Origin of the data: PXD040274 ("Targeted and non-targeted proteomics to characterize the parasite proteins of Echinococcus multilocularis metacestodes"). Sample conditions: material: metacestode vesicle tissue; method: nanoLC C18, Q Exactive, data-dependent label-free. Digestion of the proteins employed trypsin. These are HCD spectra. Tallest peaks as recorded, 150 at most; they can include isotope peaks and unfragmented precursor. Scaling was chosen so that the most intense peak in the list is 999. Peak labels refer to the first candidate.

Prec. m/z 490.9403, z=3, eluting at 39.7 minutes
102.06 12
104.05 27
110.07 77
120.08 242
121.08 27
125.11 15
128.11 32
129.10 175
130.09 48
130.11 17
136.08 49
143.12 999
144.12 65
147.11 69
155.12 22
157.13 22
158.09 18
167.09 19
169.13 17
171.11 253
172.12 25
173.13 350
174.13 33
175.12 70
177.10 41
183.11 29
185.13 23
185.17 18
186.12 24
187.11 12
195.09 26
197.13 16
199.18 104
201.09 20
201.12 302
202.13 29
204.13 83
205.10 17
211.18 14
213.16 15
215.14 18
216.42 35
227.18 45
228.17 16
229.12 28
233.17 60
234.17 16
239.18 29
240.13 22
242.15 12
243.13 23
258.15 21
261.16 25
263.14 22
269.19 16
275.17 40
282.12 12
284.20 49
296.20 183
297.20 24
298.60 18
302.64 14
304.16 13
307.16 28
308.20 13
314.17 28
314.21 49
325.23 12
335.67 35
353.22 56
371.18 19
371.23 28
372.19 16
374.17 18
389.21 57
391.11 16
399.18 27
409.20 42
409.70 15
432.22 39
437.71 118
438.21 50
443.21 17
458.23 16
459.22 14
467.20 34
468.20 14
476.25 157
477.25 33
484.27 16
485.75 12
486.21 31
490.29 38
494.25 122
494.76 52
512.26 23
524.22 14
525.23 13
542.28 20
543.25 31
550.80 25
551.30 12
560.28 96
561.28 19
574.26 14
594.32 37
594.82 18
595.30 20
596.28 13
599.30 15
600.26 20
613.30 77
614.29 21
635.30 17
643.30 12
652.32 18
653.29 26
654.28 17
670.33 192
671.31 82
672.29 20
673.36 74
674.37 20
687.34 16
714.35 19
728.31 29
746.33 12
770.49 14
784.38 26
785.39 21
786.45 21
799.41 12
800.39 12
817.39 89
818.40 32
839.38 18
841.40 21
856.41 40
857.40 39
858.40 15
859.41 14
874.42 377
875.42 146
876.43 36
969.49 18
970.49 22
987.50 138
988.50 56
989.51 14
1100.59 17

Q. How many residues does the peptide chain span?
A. 15 residues in total.

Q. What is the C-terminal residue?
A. Residue: lysine (K).

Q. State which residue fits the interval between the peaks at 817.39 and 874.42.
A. Delta = 57.03; match: glycine (G) (residue mass 57.02).

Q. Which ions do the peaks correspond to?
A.
147.11: y_1 +K
204.13: y_2 +G
275.17: y_3 +A
389.21: y_4 +N
476.25: y_5 +S
613.30: y_6 +H
307.16: y_6++
670.33: y_7 +G
335.67: y_7++
817.39: y_8 +F
409.20: y_8++
874.42: y_9 +G
437.71: y_9++
987.50: y_10 +L
494.25: y_10++
1100.59: y_11 +L
550.80: y_11++
594.32: y_12++ +S
171.11: b_2 +GI
284.20: b_3 +L
371.23: b_4 +S
129.10: y_1-H2O
130.09: y_1-NH3
186.12: y_2-H2O
187.11: y_2-NH3
258.15: y_3-NH3
459.22: y_5-NH3
595.30: y_6-H2O
596.28: y_6-NH3
652.32: y_7-H2O
856.41: y_9-H2O
857.40: y_9-NH3
969.49: y_10-H2O
542.28: y_11-NH3++
353.22: b_4-H2O
143.12: a_2
167.09: int(GH-CO)
173.13: int(LS-CO)
177.10: int(GF-CO)
183.11: int(LS-H2O)
195.09: int(GH)
199.18: int(IL-CO)
201.12: int(LS)
205.10: int(GF)
227.18: int(IL)
282.12: int(GHS)
296.20: int(ILS-H2O)
314.21: int(ILS)
399.18: int(GFGH)
110.07: immonium H
120.08: immonium F
121.08: immonium F 13C
130.11: y_1-H2O 13C
144.12: a_2 13C
172.12: b_2 13C
174.13: int(LS-CO) 13C
202.13: int(LS) 13C
297.20: int(ILS-H2O) 13C
409.70: y_8++ 13C
438.21: y_9++ 13C
477.25: y_5 13C
494.76: y_10++ 13C
551.30: y_11++ 13C
594.82: y_12++ 13C
818.40: y_8 13C
858.40: y_9-NH3 13C
859.41: y_9-NH3 13C2
875.42: y_9 13C
876.43: y_9 13C2
970.49: y_10-H2O 13C
988.50: y_10 13C
989.51: y_10 13C2

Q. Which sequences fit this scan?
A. GILSLLGFGHSNAGK
Chance of being right: 99%
Competing matches: none found
Probable co-eluting peptide: IAELEMLLQQER [z=3] - y_1 175.12, b_2 185.13, y_2 304.16, b_3 314.17, y_3 432.22, y_4 560.28, y_5 673.36, b_6 687.34